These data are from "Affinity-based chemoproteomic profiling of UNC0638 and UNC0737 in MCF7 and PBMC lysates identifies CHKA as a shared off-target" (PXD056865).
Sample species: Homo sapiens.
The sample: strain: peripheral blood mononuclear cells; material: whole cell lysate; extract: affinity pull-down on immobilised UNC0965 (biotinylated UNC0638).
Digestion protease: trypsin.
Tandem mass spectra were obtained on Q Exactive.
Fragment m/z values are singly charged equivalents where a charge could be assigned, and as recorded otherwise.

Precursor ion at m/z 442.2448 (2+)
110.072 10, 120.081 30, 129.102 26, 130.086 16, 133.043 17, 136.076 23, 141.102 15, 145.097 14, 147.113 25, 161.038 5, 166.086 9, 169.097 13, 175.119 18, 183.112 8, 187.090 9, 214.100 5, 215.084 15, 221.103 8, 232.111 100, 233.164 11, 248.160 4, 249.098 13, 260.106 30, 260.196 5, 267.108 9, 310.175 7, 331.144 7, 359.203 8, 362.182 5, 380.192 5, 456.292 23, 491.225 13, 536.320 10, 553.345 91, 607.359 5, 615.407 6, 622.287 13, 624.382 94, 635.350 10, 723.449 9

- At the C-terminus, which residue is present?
  Arginine [R].

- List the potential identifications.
  C[Carbamidomethyl]VAPPALR (99%)

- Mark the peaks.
  a2 (232.111) | y6 (624.382) | y5 (553.345) | b2 (260.106) | y4 (456.292) | y1 (175.119) | a1 (133.043) | int AP-CO (141.102) | int AP (169.097) | y5-NH3 (536.320) | y7 (723.449) | b3 (331.144) | y6-NH3 (607.359)